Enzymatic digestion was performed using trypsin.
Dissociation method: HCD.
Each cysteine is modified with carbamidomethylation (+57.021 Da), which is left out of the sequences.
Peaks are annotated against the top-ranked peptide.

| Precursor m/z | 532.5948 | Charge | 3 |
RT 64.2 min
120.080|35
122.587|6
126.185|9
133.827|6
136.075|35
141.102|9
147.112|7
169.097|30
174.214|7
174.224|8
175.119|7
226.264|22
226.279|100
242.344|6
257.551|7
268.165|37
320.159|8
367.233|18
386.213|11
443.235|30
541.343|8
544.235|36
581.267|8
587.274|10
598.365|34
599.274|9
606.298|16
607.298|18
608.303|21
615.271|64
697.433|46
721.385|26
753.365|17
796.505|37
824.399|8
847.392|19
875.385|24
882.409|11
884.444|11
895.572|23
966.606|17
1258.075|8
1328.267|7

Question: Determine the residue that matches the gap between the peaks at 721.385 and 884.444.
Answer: Spacing 163.059 -> tyrosine (Y), residue mass 163.063.

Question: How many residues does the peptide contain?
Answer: A total of 13 residues.

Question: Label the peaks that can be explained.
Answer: 147.112 is y1, 169.097 is y2++, 608.303 is y5, 721.385 is y6, 884.444 is y7, 544.235 is b4, 615.271 is b5, 875.385 is b7, 320.159 is y2-NH3, 587.274 is a5, 847.392 is a7, 136.075 is imm(Y)

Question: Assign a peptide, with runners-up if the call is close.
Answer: REEEAPYLEAAW(kyn)K
Probability: 90%
Alternative assignments: nothing close

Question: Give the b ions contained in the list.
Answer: b4, b5 and b7.